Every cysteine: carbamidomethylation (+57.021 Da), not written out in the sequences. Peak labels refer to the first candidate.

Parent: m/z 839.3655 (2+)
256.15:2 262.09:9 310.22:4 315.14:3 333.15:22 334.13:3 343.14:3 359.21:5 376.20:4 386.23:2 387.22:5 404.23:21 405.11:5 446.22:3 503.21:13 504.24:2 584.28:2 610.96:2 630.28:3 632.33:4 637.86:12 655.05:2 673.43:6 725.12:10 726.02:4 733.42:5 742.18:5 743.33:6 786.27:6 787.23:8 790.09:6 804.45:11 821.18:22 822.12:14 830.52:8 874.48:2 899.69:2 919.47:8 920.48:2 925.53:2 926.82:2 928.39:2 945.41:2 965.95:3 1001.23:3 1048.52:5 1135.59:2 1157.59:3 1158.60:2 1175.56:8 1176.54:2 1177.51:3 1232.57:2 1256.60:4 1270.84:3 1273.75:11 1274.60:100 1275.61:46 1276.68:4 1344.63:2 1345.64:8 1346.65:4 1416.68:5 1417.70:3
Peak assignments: 1274.60 y12+ | 1275.61 y12+ M+1 | 333.15 b3+ | 404.23 b4+ | 503.21 y5+ | 637.86 y12++ | 804.45 y8+ | 262.09 b2+ or y2+ | 830.52 precursor-H2O++ | 1175.56 b11+ | 1345.64 y13+ | 919.47 y9+ | 673.43 y13++ | 405.11 b4+ M+1 | 733.42 y7+ | 387.22 b4-NH3+ | 1048.52 y10+ | 1256.60 y12-H2O+ | 376.20 a4+ | 1346.65 y13+ M+1 | 632.33 y6+ | 630.28 b6+ | 1177.51 y11+ | 446.22 y4+ | 315.14 b3-H2O+ | 1157.59 b11-H2O+ | 874.48 b8+ | 386.23 b4-H2O+ | 945.41 b9+ | 928.39 b9-NH3+ | 504.24 y5+ M+1 | 1176.54 b11+ M+1 | 1232.57 b12+ | 920.48 y9+ M+1
Possible identities:
- FNAAPEEN(+0.98)ATEGPSDK [very high]
PTMs: deamidation on N8 | Theoretical neutral mass: 1676.7166 Da | Precursor mass error: -0.1 ppm | Share of listed intensity explained: 70% | Protein match: Transcription regulatory protein SNF12 (SNF12, P53628) | Protein's organism: Saccharomyces cerevisiae | Order taken from the database: F1-A3, P13-K16

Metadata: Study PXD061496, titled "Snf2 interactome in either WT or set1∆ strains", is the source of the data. Sample source (organism): Saccharomyces cerevisiae. Recorded for this sample: material: Snf2-GFP affinity purification; extract: GFP nanobody pull-down, in-gel trypsin digest. The digestion used trypsin. For these measurements the instrument was Orbitrap Fusion. Fragment tolerance: 0.5 m/z.